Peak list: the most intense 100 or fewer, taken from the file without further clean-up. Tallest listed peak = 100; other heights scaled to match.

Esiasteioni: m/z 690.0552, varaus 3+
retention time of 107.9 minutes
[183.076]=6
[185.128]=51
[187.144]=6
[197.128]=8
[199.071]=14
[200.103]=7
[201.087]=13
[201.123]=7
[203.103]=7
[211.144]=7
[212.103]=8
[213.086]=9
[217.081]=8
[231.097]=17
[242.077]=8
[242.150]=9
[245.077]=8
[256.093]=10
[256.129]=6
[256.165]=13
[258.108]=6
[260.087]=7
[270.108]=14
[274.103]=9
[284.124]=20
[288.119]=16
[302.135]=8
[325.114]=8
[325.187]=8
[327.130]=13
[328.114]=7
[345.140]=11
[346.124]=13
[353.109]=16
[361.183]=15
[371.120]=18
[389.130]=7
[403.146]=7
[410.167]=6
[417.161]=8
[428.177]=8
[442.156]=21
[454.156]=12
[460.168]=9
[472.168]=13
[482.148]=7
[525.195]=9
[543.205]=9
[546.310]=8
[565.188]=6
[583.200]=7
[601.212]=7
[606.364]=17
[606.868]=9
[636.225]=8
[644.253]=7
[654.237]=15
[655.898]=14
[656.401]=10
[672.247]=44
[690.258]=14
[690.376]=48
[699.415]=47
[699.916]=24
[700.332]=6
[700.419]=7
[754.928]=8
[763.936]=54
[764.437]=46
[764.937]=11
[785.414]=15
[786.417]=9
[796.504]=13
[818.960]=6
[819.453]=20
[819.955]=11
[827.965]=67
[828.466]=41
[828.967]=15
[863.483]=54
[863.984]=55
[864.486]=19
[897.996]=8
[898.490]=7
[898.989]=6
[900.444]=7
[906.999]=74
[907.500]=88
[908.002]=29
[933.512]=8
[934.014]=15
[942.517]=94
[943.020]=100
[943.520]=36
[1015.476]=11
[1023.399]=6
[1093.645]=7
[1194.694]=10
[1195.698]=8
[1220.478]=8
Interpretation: ALASAQESVTSARPLIAQVR [99%]
Elemental formula: C88H154N28O29
Calculated mass: 2067.1437 Da
Explained intensity: 66%
Bond coverage: 10 of 19
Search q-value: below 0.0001
Taxon: Chlorobaculum tepidum
Observed mass: 2067.144 Da
Order not fixed by the main ion series: A1-L2, T10-R13, P14-Q18, V19-R20
Matched peaks: 185.128 b2, 199.071 int(ES-H2O), 200.103 int(AQ), 201.123 int(VT), 211.144 int(PL), 217.081 int(ES), 256.165 b3, 258.108 int(QE), 325.187 b4-H2O, 327.130 int(QES-H2O), 345.140 int(QES), 606.364 y11(2+), 606.868 y11(2+) 13C, 655.898 y12(2+), 656.401 y12(2+) 13C, 699.415 y13(2+), 699.916 y13(2+) 13C, 700.419 y13(2+) 13C2, 754.928 y14-H2O(2+), 763.936 y14(2+), 764.437 y14(2+) 13C, 764.937 y14(2+) 13C2, 796.504 y7, 818.960 y15-H2O(2+), 819.453 y15-NH3(2+), 819.955 y15-NH3(2+) 13C, 827.965 y15(2+), 828.466 y15(2+) 13C, 828.967 y15(2+) 13C2, 863.483 y16(2+), 863.984 y16(2+) 13C, 864.486 y16(2+) 13C2, 897.996 b18(2+), 898.490 b18(2+) 13C, 898.989 b18(2+) 13C2, 906.999 y17(2+), 907.500 y17(2+) 13C, 908.002 y17(2+) 13C2, 933.512 y18-H2O(2+), 934.014 y18-H2O(2+) 13C, 942.517 y18(2+), 943.020 y18(2+) 13C, 943.520 y18(2+) 13C2, 1093.645 y10-NH3, 1194.694 y11-NH3, 1195.698 y11-NH3 13C

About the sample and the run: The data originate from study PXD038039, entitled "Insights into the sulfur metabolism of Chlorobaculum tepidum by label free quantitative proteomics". Derived from Chlorobaculum tepidum TLS. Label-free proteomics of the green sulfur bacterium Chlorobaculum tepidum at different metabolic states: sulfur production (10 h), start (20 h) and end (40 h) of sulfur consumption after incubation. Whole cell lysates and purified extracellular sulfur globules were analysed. Sample details: material: whole cell lysate; time: 20 hours post incubation. Protease used: trypsin. Frag. method: HCD.